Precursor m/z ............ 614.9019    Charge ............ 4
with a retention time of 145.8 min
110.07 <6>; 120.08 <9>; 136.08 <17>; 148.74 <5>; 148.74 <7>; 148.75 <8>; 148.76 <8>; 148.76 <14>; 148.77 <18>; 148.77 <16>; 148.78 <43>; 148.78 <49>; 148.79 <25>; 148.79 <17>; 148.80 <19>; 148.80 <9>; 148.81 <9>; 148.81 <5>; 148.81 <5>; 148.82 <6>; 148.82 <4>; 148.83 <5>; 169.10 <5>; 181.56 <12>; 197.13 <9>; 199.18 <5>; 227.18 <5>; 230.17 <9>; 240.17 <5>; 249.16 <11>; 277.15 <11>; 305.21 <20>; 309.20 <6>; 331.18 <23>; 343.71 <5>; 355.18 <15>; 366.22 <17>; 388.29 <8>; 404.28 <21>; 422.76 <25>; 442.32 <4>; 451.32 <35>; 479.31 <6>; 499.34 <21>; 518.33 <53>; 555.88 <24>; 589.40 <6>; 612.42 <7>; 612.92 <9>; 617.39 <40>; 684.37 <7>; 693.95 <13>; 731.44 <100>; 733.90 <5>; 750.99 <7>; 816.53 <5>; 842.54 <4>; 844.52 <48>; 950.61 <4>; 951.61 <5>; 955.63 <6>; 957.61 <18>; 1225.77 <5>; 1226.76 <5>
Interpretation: (+304.21)-VNVNLLIYLLNK(+304.21)K(+304.21)
Reliability: high, 99%
Also possible: nothing close
Modified residues: a TMTpro tag on the N-terminus, a TMTpro tag on K12 and a TMTpro tag on K13
Taxon: Homo sapiens
Neutral mass: 2455.578 Da
Stretches of unproven order: none
Fragment annotation: Imm-Y at 136.08, LL-CO internal at 199.18, LL internal at 227.18, IY-CO internal at 249.16, IY internal at 277.15, whole tag at 305.21, b1 at 404.28, y2²⁺ at 442.32, y1 at 451.32, y3²⁺ at 499.34, b2 at 518.33, y4²⁺ at 555.88, a3 at 589.40, y5²⁺ at 612.42, y5²⁺ iso1 at 612.92, b3 at 617.39, y6²⁺ at 693.95, b4 at 731.44, a5 at 816.53, b5 at 844.52, b6 at 957.61

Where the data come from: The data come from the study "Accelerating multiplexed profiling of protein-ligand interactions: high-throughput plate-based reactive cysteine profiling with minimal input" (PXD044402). Species of origin: Homo sapiens. Digestion protease: trypsin. Instrument: Orbitrap Eclipse; fragmentation: HCD.